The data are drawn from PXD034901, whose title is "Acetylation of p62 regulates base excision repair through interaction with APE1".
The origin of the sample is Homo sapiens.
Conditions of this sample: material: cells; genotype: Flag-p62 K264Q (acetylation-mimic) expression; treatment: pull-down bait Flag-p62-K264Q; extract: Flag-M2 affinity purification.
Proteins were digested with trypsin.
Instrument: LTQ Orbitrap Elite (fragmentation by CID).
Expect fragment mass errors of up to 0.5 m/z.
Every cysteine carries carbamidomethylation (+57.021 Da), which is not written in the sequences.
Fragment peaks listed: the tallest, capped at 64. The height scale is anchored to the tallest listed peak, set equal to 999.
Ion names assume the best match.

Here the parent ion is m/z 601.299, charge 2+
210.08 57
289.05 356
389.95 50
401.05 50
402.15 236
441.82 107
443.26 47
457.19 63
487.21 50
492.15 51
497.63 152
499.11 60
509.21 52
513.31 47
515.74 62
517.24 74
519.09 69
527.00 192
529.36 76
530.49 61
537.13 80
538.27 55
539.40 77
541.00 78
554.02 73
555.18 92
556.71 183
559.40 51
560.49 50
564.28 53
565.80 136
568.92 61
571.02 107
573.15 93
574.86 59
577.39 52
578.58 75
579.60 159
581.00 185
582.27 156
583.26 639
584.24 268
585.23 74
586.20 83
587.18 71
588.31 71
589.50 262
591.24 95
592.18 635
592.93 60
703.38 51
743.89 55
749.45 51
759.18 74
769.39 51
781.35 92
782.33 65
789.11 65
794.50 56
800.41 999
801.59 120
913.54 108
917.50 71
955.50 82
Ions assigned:
517.24  y5
703.38  y6 +W
800.41  y7 +P
913.54  y8 +L
289.05  b2 +(+27.99)-IM(+15.99)
402.15  b3 or y4
592.18  parent-H2O 2+
801.59  y7 isotope
Putative peptide: (+27.99)-IM(+15.99)LPWDPTGK
Posterior probability: 85%
Competing matches: n/a
Mods: formylation on the N-terminus and oxidation on M2; Formula: C55H84N12O16S; Share of listed intensity explained: 32%; Backbone bonds with an ion: 4 of 9; Organism: Homo sapiens; Observed mass: 1200.583 Da; Stretches of unproven order: I1-M2, D6-K10